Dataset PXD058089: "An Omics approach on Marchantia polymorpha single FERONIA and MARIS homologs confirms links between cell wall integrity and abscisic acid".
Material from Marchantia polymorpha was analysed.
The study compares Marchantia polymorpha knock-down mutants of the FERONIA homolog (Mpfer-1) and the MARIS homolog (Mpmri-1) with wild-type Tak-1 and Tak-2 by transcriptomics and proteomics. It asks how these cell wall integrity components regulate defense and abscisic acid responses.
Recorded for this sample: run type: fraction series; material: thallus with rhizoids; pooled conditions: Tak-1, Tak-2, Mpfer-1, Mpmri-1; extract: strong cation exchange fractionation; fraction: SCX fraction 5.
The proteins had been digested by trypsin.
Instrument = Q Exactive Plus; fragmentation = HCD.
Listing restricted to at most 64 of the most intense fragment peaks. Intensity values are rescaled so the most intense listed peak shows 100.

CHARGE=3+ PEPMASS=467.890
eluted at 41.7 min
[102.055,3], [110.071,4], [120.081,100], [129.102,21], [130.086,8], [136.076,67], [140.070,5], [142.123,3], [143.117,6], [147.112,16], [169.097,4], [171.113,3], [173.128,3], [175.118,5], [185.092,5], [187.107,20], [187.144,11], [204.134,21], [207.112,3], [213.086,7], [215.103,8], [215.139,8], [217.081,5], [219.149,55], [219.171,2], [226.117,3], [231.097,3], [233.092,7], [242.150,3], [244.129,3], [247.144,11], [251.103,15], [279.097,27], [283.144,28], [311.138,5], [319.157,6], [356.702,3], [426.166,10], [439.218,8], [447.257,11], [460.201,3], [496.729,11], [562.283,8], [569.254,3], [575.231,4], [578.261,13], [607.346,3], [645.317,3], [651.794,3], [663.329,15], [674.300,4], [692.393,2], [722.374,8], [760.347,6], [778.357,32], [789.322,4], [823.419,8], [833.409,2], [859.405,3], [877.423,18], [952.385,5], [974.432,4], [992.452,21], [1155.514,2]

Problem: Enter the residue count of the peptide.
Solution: 12 residues long.

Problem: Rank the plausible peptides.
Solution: VFYDVDTDKDGK
Confidence: almost certain, 99%

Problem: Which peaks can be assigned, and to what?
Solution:
120.081  Imm-F
136.076  Imm-Y
219.149  a2
778.357  y7
283.144  internal-FY-CO
279.097  internal-YD
129.102  y1-H2O
992.452  y9
204.134  y2
187.107  y2-NH3
877.423  y8
147.112  y1
663.329  y6
251.103  internal-YD-CO
578.261  y10++
447.257  y4
247.144  b2
496.729  y9++
426.166  internal-FYD
215.103  internal-DV
439.218  y8++
130.086  y1-NH3
562.283  y5
319.157  y3
760.347  y7-H2O
311.138  internal-FY
217.081  internal-DT
974.432  y9-H2O
651.794  y11++
460.201  internal-DTDK
569.254  y10-H2O++
244.129  internal-DK
645.317  y6-H2O
1155.514  y10

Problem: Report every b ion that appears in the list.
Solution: b2.

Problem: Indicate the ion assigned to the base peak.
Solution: Ion Imm-F is the peak at m/z 120.081: the immonium ion of phenylalanine.

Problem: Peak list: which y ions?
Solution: y1, y2, y3, y4, y5, y6, y7, y8, y9, y10 and y11.

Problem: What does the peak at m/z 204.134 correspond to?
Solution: m/z 204.134 corresponds to y2, i.e. the last 2 residues (GK), charge 1+.